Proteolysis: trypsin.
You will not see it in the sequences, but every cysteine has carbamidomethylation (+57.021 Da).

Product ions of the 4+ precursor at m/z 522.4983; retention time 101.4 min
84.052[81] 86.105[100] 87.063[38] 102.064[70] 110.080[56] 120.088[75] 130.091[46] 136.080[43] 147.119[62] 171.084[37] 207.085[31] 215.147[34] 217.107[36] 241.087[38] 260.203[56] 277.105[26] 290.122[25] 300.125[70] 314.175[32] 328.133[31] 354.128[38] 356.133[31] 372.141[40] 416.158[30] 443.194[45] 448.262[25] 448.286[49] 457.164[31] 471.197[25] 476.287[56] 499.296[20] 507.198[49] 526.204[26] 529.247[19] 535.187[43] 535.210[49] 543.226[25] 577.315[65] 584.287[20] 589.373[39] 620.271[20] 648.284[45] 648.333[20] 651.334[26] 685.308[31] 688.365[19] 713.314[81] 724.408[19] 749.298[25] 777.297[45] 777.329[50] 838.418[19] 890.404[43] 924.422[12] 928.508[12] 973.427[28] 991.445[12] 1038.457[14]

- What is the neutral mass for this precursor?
  2085.964 Da, obtained as 4 × (m/z − 1.00728).

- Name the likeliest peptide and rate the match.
  M[+15.9949]SHYIELTEENFESTIK, 0.99

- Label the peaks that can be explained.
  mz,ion
130.091,y1-17
207.085,a2
260.203,y2
354.128,b3-18
372.141,b3
448.286,y4
471.197,b4-64
507.198,a4
535.187,b4
577.315,y5
584.287,b5-64
648.284,b5
724.408,y6
777.329,b6
838.418,y7
890.404,b7
973.427,b8-18
991.445,b8